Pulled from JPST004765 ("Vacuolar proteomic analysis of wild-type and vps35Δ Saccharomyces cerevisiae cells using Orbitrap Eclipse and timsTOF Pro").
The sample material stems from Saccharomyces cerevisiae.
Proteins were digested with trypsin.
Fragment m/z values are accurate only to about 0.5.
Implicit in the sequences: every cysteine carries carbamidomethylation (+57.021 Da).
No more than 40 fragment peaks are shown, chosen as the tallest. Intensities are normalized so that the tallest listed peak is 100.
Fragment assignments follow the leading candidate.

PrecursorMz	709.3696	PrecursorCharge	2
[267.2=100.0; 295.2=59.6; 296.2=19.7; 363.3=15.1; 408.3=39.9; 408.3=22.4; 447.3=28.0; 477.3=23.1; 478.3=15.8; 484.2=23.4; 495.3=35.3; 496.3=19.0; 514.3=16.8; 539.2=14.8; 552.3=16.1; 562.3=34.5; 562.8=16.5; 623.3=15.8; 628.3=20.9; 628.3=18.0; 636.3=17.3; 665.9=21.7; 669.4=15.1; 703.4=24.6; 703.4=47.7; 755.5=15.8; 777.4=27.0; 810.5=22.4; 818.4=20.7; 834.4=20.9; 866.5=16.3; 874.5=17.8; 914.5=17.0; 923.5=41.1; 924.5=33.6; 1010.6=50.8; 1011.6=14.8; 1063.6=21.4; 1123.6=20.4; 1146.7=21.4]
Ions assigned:
- 703.4: y6
- 866.5: y7
- 923.5: y8
- 1010.6: y9
- 1123.6: y10
- 562.3: y10++
- 295.2: b2
- 408.3: b3
- 495.3: b4
- 552.3: b5
- 477.3: b4-H2O
- 810.5: b7-H2O
- 267.2: a2
- 914.5: a8
- 1011.6: y9 isotope
Ranking:
1. FFISGYLNELSK (very high, 99%)
Modifications: none
Error: -3.0 ppm
Explained intensity: 52%
Bond coverage: 5 of 11
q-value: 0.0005
Taxon: Saccharomyces cerevisiae